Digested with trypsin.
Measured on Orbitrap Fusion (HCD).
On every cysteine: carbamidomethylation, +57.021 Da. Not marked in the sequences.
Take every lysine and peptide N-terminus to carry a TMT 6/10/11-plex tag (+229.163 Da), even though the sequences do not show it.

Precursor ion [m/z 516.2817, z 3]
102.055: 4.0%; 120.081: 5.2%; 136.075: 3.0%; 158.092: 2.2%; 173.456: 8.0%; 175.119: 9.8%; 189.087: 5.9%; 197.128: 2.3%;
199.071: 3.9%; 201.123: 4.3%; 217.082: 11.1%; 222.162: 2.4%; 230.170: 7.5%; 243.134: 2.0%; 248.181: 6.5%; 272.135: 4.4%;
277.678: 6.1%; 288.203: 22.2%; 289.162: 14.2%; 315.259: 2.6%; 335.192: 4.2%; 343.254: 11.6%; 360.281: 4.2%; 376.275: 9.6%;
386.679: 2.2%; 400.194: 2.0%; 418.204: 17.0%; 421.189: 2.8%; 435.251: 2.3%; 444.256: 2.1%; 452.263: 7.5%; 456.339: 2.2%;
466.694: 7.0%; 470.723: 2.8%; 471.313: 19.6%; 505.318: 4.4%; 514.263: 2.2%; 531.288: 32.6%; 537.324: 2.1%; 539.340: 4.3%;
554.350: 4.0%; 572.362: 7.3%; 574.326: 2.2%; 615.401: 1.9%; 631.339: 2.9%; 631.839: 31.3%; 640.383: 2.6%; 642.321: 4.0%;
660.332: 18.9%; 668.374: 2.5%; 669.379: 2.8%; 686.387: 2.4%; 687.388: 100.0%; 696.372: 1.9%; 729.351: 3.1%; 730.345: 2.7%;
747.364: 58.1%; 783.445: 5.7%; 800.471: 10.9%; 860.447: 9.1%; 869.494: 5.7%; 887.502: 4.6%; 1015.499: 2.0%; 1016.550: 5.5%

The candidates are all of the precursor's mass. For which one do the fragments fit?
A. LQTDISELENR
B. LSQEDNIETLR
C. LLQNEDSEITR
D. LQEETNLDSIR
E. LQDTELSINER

It's A: LQTDISELENR. Matched b and y ions stand at 14 for A, 5 for B, 3 for C, 4 for D and 8 for E.

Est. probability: 0.99
Matched peaks:
Imm-E: 102.06
y1-NH3: 158.09
y1: 175.12
internal TD-CO: 189.09
internal TD-H2O: 199.07
internal IS: 201.12
internal TD: 217.08
cleaved tag: 230.17
internal EL: 243.13
y2-NH3: 272.14
y2: 289.16
a1: 315.26
b1: 343.25
y3-H2O: 400.19
y3: 418.20
b2: 471.31
y4-NH3: 514.26
y4: 531.29
b3-H2O: 554.35
b3: 572.36
y5-H2O: 642.32
y5: 660.33
b4-H2O: 669.38
b4: 687.39
y6-H2O: 729.35
y6: 747.36
b5-NH3: 783.45
b5: 800.47
y7: 860.45
b6-H2O: 869.49
b6: 887.50
b7: 1016.55